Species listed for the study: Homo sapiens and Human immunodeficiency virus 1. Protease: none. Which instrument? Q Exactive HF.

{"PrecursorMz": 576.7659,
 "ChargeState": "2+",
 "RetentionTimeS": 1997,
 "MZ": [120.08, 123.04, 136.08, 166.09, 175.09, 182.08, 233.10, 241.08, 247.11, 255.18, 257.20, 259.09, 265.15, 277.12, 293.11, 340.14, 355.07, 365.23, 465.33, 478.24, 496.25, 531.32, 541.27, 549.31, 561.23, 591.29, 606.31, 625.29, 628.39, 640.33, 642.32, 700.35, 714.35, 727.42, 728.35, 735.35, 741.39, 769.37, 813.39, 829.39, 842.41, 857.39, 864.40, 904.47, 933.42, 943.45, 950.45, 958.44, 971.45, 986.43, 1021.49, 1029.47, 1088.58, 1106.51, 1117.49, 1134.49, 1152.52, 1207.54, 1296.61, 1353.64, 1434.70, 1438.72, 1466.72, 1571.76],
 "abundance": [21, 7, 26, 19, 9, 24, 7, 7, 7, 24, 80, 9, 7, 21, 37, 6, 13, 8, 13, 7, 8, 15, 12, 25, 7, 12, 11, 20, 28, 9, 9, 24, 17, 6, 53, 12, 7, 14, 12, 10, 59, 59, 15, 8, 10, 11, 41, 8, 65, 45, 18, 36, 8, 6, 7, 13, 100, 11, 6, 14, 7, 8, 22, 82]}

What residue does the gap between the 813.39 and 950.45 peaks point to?
The residue matching the gap of 137.06 is histidine (H), residue mass 137.06.

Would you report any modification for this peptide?
No, there is none to report.

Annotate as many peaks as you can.
182.08 = y1; 813.39 = y6; 950.45 = y7; 1021.49 = y8; 340.14 = b3; 496.25 = b4; 714.35 = b6; 842.41 = b7; 971.45 = b8; 293.11 = y2-H2O; 933.42 = y7-NH3; 175.09 = a2; 943.45 = a8; 120.08 = Imm-F; 136.08 = Imm-Y

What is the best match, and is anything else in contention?
MAHRFAQEY 0.99

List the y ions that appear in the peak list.
y1, y6, y7 and y8.

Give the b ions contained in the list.
b3, b4, b6, b7 and b8.

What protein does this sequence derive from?
ADP-ribosylhydrolase ARH3 (ADPRS, Q9NX46, Homo sapiens), residues 100 to 108.